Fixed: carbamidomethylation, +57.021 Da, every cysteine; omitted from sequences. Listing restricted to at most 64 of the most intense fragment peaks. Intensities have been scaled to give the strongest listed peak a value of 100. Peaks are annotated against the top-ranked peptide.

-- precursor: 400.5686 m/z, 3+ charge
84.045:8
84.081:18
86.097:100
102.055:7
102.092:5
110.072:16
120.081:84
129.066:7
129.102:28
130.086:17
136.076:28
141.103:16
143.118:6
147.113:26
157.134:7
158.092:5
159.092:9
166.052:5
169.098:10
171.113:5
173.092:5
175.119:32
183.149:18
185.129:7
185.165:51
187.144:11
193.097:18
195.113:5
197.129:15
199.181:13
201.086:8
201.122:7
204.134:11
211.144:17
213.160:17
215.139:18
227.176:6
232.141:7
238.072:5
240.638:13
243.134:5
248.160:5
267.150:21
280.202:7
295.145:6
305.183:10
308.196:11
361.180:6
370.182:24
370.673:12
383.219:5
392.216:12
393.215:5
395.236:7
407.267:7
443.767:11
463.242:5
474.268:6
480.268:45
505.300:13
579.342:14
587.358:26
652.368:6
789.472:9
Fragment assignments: 86.097 -> imm L/I, 480.268 -> y4, 175.119 -> y1, 215.139 -> a2, 110.072 -> imm H, 579.342 -> y5, 240.638 -> y4²⁺, 308.196 -> internal PPI, 443.767 -> y8²⁺, 789.472 -> y7, 84.045 -> imm E-H2O, 102.055 -> a1, 407.267 -> internal PPIV, 383.219 -> y3, 393.215 -> b4-H2O, 158.092 -> y1-NH3, 243.134 -> b2, 463.242 -> y4-NH3
Possible peptides:
1. EIAPPIVPAHR | 99%
Mods: none
Elemental formula: C55H90N16O14
Error: +1.4 ppm
Intensity explained: 33%
Backbone bonds with an ion: 7 of 10
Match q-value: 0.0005
Protein match: EH domain-binding protein 1 (ehbp-1, G5ECW3)
Order not fixed by the main ion series: E1-I2, P5-I6, A9-H10

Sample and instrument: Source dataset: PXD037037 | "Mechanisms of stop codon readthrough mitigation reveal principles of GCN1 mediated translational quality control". Species listed for the study: Caenorhabditis elegans and Homo sapiens. Digestion protease: trypsin. Tandem mass spectra were obtained on Q Exactive HF by means of HCD fragmentation.